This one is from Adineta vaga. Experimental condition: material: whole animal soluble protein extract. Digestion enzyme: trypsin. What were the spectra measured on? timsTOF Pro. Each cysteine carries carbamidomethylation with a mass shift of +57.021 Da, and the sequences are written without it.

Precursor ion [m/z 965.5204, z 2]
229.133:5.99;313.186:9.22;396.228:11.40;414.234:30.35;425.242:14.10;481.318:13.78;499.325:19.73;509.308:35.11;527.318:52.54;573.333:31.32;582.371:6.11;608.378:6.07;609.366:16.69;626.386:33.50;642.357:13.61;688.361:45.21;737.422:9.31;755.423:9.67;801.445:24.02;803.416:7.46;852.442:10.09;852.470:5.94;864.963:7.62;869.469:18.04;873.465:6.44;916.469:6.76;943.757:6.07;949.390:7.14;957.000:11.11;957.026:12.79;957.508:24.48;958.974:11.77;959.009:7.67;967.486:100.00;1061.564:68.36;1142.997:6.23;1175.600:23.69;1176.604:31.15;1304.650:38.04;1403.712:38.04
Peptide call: LAQTIVENPYLN[Deamidated]GEVIR, 99%
Formula: C86H140N22O28 | Error: +2.9 ppm | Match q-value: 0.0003 | Order not shown by the fragments: L1-A2, P9-Y10, G13-R17
Fragment assignments:
m/z 573.333: y5
m/z 688.361: y6
m/z 801.445: y7
m/z 1061.564: y9
m/z 1175.600: y10
m/z 1304.650: y11
m/z 1403.712: y12
m/z 873.465: y15^2
m/z 313.186: b3
m/z 414.234: b4
m/z 527.318: b5
m/z 626.386: b6
m/z 755.423: b7
m/z 869.469: b8
m/z 396.228: b4-18
m/z 509.308: b5-18
m/z 608.378: b6-18
m/z 609.366: b6-17
m/z 737.422: b7-18
m/z 852.442: b8-17
m/z 499.325: a5
m/z 957.000: precursor-17^2
m/z 957.508: precursor-17^2 13C
m/z 1176.604: y10 13C